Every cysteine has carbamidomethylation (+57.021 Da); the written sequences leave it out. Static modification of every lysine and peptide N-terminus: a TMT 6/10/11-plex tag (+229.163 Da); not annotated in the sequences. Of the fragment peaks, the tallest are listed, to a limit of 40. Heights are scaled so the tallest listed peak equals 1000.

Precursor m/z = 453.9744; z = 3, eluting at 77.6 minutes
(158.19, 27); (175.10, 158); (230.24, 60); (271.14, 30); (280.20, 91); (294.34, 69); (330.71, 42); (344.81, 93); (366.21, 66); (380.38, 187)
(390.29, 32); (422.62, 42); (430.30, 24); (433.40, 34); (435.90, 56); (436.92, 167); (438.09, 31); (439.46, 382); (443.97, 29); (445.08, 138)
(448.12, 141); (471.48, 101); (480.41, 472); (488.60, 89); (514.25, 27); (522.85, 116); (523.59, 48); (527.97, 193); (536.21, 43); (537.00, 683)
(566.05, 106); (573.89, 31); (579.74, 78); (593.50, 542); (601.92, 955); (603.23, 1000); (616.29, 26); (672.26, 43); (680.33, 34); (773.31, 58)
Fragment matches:
m/z 175.10: y1 +R
m/z 294.34: b1^2 +K
m/z 344.81: b2^2 +T
m/z 380.38: b3^2 +A
m/z 436.92: b4^2 +I
m/z 480.41: b5^2 +S
m/z 537.00: b6^2 +L
m/z 593.50: b7^2 +L
m/z 271.14: y2-NH3
m/z 471.48: b5-H2O^2
m/z 527.97: b6-H2O^2
m/z 448.12: prec-H2O^3
Interpretation: KTAISLLR
Confidence in the match: 0.99
Mods: only the fixed ones
Cleavages seen: 7 of 7
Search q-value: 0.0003
Taxon: Homo sapiens
Stretches of unproven order: none

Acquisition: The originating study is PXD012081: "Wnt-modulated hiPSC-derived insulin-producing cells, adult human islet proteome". Species sampled: Homo sapiens. The sample: run type: fraction series; material: hiPSC-derived pancreatic endocrine cells and adult pancreatic islets (mixed in TMT pool); extract: basic pH reversed-phase peptide fraction. The proteins had been digested by trypsin. Setup: Orbitrap Fusion, CID. Fragment masses are of low resolution, good to about 0.5 m/z.